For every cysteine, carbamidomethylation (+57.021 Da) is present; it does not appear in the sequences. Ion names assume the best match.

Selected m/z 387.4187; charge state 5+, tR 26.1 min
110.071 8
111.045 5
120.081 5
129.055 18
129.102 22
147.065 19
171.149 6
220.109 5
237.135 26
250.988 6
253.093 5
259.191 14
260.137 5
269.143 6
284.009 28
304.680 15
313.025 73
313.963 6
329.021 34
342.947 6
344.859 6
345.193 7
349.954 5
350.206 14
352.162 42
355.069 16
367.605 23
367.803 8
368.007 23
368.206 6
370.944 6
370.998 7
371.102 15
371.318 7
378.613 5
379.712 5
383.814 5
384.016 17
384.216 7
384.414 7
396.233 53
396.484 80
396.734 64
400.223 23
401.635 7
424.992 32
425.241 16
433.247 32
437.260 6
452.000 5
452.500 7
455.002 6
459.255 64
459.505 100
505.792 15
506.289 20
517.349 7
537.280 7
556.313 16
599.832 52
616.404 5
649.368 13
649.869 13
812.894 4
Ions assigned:
  517.349 y4
  437.260 y7 2+ +EQV
  505.792 y8 2+ +H
  556.313 y9 2+ +T
  599.832 y10 2+ +S
  400.223 y10 3+
  649.368 y11 2+ +V
  433.247 y11 3+
  367.605 y16 5+
  237.135 b2 +VH
  352.162 b3 +D
  537.280 b5 +GK
  269.143 b5 2+
  368.206 b7 2+ +VV
  129.102 y1-H2O
  260.137 b5-H2O 2+
  383.814 precursor-H2O 5+
  384.016 precursor-NH3 5+
  110.071 immonium H
  367.803 y16 5+ isotope
  384.216 precursor-NH3 5+ isotope
  384.414 precursor-NH3 5+ 2nd isotope
  649.869 y11 2+ isotope
Hits:
- VHDGKVVSTHEQVLRTK, 99%
Modifications: none
Molecular formula: C83H141N27O26
Calculated monoisotopic mass: 1932.0541 Da
Precursor error: +1.6 ppm
Explained intensity: 31%
Bonds covered: 10 of 16
Species: Homo sapiens

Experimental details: Source organism: Homo sapiens. Note that fragmentation was by HCD.